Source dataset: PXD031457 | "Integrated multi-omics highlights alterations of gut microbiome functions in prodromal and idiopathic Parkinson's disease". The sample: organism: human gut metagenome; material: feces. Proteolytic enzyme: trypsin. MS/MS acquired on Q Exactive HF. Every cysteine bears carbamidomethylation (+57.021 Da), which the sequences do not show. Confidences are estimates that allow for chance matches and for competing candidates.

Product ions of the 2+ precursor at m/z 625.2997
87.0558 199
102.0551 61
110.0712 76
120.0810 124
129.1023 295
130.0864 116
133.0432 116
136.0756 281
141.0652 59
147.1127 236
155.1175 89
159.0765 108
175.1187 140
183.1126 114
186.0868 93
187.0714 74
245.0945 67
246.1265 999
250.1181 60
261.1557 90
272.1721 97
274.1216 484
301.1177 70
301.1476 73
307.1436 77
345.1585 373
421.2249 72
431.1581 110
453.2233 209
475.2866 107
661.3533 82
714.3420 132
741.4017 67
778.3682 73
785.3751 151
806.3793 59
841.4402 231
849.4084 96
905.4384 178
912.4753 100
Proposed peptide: CLAPM[Oxidation]ADTLNK
Probability correct: 95%
Close rivals: CLAP[Oxidation]MADTLNK (5%)
Chemical formula: C51H88N14O18S2; Error: +0.5 ppm; Precursor neutral mass: 1248.585 Da; Termini: one end was not made by the enzyme
Matched peaks (first sequence): {"immonium N": 87.0558, "y1-H2O": 129.1023, "y1-NH3": 130.0864, "a1": 133.0432, "y1": 147.1127, "internal AD-CO": 159.0765, "internal AD": 187.0714, "internal PM[Oxidation]": 245.0945, "a2": 246.1265, "y2": 261.1557, "b2": 274.1216, "b3": 345.1585, "y8-CH4SO^2": 421.2249, "internal PM[Oxidation]AD": 431.1581, "y8^2": 453.2233, "y4": 475.2866, "y6": 661.3533, "y8-CH4SO": 841.4402, "y8": 905.4384, "y9-CH4SO": 912.4753}